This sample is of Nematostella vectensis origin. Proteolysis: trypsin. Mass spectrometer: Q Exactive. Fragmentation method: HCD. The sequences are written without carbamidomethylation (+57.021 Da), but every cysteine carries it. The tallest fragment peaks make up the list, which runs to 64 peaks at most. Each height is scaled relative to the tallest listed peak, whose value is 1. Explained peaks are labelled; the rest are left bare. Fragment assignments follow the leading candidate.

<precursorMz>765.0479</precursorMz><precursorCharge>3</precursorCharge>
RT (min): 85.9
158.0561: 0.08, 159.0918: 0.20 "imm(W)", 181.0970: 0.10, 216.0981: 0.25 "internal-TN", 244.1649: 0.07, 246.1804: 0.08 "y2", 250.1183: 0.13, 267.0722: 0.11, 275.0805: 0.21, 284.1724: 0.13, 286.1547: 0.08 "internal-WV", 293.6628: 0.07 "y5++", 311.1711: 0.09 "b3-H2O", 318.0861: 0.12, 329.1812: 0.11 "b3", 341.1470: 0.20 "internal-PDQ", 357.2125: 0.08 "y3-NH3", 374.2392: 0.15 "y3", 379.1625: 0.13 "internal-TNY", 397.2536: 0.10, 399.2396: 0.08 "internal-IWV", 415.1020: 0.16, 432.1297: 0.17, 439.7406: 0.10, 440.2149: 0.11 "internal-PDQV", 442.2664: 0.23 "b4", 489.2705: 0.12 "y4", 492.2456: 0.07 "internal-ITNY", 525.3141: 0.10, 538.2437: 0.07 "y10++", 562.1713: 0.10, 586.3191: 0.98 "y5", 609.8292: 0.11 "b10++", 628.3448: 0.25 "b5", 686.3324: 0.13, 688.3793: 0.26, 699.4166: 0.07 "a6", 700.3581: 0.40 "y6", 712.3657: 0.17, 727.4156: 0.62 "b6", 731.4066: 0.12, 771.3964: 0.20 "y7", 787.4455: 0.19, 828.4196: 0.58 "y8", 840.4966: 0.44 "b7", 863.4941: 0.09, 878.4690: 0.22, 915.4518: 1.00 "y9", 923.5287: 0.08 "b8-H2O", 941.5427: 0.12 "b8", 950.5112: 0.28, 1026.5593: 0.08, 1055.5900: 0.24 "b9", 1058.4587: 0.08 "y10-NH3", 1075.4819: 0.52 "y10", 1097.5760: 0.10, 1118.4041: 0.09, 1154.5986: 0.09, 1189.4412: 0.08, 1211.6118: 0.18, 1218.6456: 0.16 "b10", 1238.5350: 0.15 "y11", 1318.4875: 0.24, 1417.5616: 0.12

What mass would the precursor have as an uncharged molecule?
First m/z − 1.00728, then × 3: 2292.122 Da.

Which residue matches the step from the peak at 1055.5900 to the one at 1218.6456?
The gap amounts to 163.0556; the matching residue is tyrosine (Y) at residue mass 163.0633.

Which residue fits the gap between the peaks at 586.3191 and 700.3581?
The spacing comes out at 114.0390. That corresponds to asparagine (N), residue mass 114.0429.

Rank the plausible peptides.
KEAIWVITNYCSGANPDQVK
ID confidence: 99%

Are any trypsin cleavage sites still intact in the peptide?
Yes, 1: after K1.

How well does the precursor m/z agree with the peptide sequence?
Theoretical m/z = 765.0476, thus error = +0.4 ppm.

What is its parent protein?
Importin subunit alpha (NEMVEDRAFT_v1g195115, A7T055), residues 385 to 404.